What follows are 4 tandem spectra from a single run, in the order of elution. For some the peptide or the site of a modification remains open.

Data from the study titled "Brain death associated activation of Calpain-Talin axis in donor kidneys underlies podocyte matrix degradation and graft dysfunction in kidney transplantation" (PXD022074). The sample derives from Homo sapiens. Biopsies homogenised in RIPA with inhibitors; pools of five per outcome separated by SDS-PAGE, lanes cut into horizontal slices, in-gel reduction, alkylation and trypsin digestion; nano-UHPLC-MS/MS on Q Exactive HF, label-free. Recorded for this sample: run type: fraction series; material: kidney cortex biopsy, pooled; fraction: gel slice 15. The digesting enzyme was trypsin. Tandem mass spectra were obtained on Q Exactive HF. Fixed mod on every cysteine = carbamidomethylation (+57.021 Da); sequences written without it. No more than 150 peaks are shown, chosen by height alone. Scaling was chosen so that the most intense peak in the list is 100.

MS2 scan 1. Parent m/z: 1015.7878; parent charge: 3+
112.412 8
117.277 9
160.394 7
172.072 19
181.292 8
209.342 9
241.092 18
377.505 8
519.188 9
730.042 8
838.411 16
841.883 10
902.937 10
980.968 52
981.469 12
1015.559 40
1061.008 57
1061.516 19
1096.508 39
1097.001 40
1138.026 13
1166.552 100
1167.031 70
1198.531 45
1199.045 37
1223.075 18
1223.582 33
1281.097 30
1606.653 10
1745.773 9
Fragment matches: 172.072: b2 | 241.092: b3-H2O | 519.188: b5-H2O | 838.411: y16++ | 902.937: y17++ | 980.968: y19++ | 981.469: y19++ 13C | 1061.008: y20++ | 1061.516: y20++ 13C | 1096.508: y21++ | 1097.001: y21++ 13C | 1198.531: y23++
Suggested sequence: NGSYDIGM(ox)ACGVESMSLADRGNPGNITSR 0.90
Precursor mass error: +1.0 ppm; Bonds covered: 7 of 28; Species: Homo sapiens

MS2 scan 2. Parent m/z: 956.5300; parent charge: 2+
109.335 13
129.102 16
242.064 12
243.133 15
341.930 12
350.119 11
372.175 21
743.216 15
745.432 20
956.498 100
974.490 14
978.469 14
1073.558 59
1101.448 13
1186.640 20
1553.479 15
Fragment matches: 243.133: b2 | 372.175: b3 | 745.432: y6 | 974.490: y8 | 1073.558: y9 | 1186.640: y10
Suggested sequence: IEELQLIVNDKSQNLR 0.90
Precursor mass error: +1.5 ppm; Bonds covered: 6 of 15; Species: Homo sapiens

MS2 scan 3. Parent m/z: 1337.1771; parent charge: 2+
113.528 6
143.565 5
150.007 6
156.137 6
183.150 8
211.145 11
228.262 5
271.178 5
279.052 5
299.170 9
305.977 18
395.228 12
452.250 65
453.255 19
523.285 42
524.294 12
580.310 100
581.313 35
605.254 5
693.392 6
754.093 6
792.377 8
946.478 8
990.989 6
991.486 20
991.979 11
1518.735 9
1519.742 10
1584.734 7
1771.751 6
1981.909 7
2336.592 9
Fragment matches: 183.150: internal-LP-CO | 211.145: internal-LP | 299.170: internal-LGAG | 395.228: b4 | 452.250: b5 | 453.255: b5 13C | 523.285: b6 | 580.310: b7 | 581.313: b7 13C | 693.392: b8 | 946.478: y9-CH4SO | 990.989: y18++ | 1518.735: y14-CH4SO | 1519.742: y14-CH4SO 13C
Suggested sequence: (pyro)-QAVLGAGLPISTPCTTINKVCASGM(ox)K 0.60

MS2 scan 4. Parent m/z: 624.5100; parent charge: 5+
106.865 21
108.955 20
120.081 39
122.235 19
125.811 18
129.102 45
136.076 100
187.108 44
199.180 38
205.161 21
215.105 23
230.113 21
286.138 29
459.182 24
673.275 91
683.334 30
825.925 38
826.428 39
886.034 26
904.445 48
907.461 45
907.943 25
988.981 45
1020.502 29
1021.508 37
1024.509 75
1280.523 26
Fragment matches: 120.081: imm. F | 129.102: y1-H2O | 136.076: imm. Y | 230.113: b2 | 286.138: internal-ADV | 459.182: b4 | 673.275: b6 | 683.334: y17+++ | 825.925: y14++ | 826.428: y14++ 13C | 904.445: y8 | 907.461: y15++ | 988.981: y16++ | 1024.509: y17++
Suggested sequence: TQNDVDIADVAYYFEKDVKGESLFHSK 0.90
Precursor mass error: +6.6 ppm; Bonds covered: 8 of 26; Species: Homo sapiens